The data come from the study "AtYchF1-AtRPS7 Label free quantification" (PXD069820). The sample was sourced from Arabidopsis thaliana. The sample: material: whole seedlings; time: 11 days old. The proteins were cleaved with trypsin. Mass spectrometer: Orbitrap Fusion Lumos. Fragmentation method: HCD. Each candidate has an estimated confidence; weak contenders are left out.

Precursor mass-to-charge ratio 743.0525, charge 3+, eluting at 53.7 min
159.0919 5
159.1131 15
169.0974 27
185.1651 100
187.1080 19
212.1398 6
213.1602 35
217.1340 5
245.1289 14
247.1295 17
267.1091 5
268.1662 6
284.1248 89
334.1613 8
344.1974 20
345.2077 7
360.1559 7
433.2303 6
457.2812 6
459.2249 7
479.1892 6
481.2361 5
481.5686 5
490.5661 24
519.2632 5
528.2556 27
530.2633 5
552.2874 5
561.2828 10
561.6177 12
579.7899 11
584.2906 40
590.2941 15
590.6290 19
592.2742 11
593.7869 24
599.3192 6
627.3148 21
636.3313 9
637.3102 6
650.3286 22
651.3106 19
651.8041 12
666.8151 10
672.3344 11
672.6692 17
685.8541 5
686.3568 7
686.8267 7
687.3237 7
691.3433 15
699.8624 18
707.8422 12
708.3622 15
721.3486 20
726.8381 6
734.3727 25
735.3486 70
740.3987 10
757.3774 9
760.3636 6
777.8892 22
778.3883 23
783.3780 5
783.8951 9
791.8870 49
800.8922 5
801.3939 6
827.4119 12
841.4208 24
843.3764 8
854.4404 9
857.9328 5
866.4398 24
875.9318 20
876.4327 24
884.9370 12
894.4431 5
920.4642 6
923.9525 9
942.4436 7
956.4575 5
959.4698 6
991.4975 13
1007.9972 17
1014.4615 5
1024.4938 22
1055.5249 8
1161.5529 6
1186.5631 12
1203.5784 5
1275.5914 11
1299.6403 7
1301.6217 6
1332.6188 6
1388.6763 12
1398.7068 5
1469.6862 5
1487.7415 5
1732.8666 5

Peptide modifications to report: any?
Negative.

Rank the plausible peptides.
VLPADPFVINHPDEHLVSVE (confidence 0.99)

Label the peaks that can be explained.
185.17 a2+; 213.16 b2+; 247.13 y2+; 284.12 int(PAD); 334.16 y3+; 344.20 int(PFV); 360.16 int(DPF); 433.23 y4+; 457.28 int(PFVI); 459.22 int(DPFV); 479.19 int(HPDE); 592.27 int(PDEHL); 627.31 int(PADPFV); 672.33 y18+++; 672.67 y18+++ 13C; 691.34 int(PDEHLV); 699.86 b13-NH3++; 740.40 b7+; 841.42 b15++; 857.93 y15-NH3++; 866.44 y15++; 923.95 y16++; 959.47 y17++; 1008.00 y18++; 1024.49 y9+; 1055.52 y19-H2O++; 1161.55 y10+; 1275.59 y11+; 1388.68 y12+; 1398.71 b13-NH3+; 1487.74 y13+